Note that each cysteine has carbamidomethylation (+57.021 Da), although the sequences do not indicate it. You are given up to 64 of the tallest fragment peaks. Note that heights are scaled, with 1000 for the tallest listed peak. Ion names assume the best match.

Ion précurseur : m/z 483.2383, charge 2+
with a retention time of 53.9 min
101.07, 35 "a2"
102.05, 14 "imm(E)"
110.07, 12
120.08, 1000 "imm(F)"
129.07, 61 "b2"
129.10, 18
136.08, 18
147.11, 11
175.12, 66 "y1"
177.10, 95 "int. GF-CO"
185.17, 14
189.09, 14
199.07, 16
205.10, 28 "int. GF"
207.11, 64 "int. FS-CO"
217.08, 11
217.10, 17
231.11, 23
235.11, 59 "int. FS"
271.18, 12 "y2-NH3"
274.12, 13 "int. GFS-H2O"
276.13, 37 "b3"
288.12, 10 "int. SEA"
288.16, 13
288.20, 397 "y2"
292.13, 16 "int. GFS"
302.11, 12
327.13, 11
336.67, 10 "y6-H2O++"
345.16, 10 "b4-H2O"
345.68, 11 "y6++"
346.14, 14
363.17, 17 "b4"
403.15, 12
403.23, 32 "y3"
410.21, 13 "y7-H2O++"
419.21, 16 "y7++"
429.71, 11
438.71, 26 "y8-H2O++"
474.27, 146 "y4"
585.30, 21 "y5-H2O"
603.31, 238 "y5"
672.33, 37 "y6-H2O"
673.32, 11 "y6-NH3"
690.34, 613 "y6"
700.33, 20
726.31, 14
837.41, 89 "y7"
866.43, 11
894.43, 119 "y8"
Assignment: AGFSEADLR
Posterior probability: 0.99
Calculated monoisotopic mass: 964.4614 Da
Mass error: +0.7 ppm
Explained intensity: 93%
Bonds covered: 8 of 8
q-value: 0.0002
Protein: Alpha-2-macroglobulin receptor-associated protein (RvY_08827-1, A0A1D1VBV2)
Organism: Ramazzottius varieornatus
Neutral mass: 964.462 Da
Residues the ladder does not order: none

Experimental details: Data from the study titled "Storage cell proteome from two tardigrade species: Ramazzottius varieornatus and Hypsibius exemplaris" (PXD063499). Species in the dataset: Ramazzottius varieornatus and Hypsibius exemplaris. Sample details: material: storage cells; treatment: starved 48 h. Proteins were subjected to digestion with trypsin. Precursors were fragmented using HCD; instrument: Orbitrap Exploris 480.